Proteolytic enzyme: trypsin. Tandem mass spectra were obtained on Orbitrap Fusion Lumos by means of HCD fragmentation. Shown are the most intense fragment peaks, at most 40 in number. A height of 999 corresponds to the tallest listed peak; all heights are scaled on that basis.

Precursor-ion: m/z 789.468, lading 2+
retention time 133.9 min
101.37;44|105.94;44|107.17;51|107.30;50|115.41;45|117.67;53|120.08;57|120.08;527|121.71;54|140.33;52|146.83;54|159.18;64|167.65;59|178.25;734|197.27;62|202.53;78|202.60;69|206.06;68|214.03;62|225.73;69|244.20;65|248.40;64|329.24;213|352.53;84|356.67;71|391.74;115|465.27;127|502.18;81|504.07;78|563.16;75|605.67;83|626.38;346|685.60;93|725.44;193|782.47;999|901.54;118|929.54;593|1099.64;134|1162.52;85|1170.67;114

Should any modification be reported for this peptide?
Yes, it carries a TMT 6/10/11-plex tag on the N-terminus.

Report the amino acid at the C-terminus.
It is tyrosine (Y).

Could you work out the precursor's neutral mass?
From (m/z − 1.00728) × 2 we get 1576.921 Da.

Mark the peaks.
120.08 is Imm-F | 329.24 is b1 | 626.38 is b4 | 725.44 is b5 | 782.47 is b6 | 901.54 is a7 | 929.54 is b7 | 1099.64 is b9 | 1170.67 is b10

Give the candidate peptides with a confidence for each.
(+229.16)-VPEAVGFLGALIY, probability 99%